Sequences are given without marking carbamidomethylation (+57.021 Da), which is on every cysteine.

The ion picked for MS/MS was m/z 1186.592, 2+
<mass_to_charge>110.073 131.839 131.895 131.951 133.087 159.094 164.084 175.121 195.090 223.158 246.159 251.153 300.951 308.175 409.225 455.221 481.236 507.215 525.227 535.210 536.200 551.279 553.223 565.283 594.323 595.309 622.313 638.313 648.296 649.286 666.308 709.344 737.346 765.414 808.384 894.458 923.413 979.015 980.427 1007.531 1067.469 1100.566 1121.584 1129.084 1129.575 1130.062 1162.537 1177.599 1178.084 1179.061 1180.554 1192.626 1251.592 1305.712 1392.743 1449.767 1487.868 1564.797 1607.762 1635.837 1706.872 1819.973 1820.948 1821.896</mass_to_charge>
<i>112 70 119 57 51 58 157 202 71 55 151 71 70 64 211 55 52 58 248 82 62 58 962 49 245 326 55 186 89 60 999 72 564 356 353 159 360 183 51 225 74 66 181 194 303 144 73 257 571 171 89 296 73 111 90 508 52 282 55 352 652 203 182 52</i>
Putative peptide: N(deam)GWGHIAADGSIANLEGLWYAR
Reliability: 98%
Runners-up: none in contention
Modifications: deamidation on N1
Molecular formula: C107H154N30O32
Theoretical neutral mass: 2371.1345 Da
Explained intensity: 79%
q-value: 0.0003
Observed mass: 2371.169 Da
Order taken from the database: W3-G4, N14-L15, G17-L18
What each peak is: [(110.073, "imm(H)"), (159.094, "imm(W)"), (175.121, "y1"), (195.090, "internal GH"), (223.158, "internal HI-CO"), (246.159, "y2"), (251.153, "internal HI"), (308.175, "internal GHI"), (409.225, "y3"), (525.227, "b11-H2O²⁺"), (535.210, "b5-H2O"), (536.200, "b5-NH3"), (553.223, "b5"), (595.309, "y4"), (638.313, "a6"), (648.296, "b6-H2O"), (649.286, "b6-NH3"), (666.308, "b6"), (737.346, "b7"), (765.414, "y6"), (808.384, "b8"), (894.458, "y7"), (923.413, "b9"), (979.015, "y18²⁺"), (980.427, "b10"), (1067.469, "b11"), (1100.566, "y20²⁺"), (1121.584, "y9"), (1129.084, "y21²⁺"), (1162.537, "b12-H2O"), (1178.084, "precursor-NH3²⁺"), (1180.554, "b12"), (1192.626, "y10"), (1251.592, "b13"), (1305.712, "y11"), (1392.743, "y12"), (1449.767, "y13"), (1564.797, "y14"), (1607.762, "b16"), (1635.837, "y15"), (1706.872, "y16"), (1819.973, "y17")]

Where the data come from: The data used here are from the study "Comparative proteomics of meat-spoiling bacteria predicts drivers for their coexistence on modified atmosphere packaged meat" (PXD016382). Sample details: material: bacterial cells; medium: meat simulation medium; time: exponential growth phase. Proteins were digested with trypsin. The instrument was Q Exactive HF-X, and the fragmentation method was HCD.